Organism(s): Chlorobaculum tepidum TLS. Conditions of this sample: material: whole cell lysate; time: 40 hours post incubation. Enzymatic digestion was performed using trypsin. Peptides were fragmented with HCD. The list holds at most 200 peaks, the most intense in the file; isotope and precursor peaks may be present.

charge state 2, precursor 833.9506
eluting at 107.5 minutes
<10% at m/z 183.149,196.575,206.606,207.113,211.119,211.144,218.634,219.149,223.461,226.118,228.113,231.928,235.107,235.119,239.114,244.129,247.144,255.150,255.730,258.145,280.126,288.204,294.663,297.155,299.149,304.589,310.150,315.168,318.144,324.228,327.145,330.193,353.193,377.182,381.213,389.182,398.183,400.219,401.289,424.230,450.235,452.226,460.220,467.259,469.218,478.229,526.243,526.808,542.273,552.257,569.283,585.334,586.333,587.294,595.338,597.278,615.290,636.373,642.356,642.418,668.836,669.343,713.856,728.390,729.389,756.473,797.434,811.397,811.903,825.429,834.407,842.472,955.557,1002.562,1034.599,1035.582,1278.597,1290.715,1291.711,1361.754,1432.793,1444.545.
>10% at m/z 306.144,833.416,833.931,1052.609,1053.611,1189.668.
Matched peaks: 585.334 [y5], 642.356 [y6], 729.389 [y7], 842.472 [y8], 955.557 [y9], 1052.609 [y10], 526.808 [y10++], 1189.668 [y11], 595.338 [y11++], 1290.715 [y12], 1361.754 [y13], 1432.793 [y14], 235.107 [b2], 306.144 [b3], 377.182 [b4], 478.229 [b5], 615.290 [b6], 825.429 [b8], 400.219 [y3-NH3], 1034.599 [y10-H2O], 1035.582 [y10-NH3], 586.333 [y11-H2O++], 460.220 [b5-H2O], 597.278 [b6-H2O], 207.113 [a2], 450.235 [a5], 587.294 [a6], 797.434 [a8], 183.149 [internal PI-CO], 211.119 [internal TH-CO], 211.144 [internal PI], 226.118 [internal GPA], 235.119 [internal HP], 239.114 [internal TH], 244.129 [internal AAT], 258.145 [internal LSG], 310.150 [internal ATH], 315.168 [internal AAAT], 324.228 [internal PIL], 1053.611 [y10 isotope], 1291.711 [y12 isotope]
Proposed peptides: {"YAAATHPILSGPAIER": "high"}
Modifications: none
Chemical formula: C75H119N21O22
Calculated monoisotopic mass: 1665.8839 Da
Mass error: +1.7 ppm
Explained intensity: 70%
Backbone bonds with an ion: 10 of 15
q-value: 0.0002
From protein: Ribose-phosphate pyrophosphokinase (prs, Q8KCQ2)
Location: 244-259
Taxon: Chlorobaculum tepidum
Neutral mass: 1665.887 Da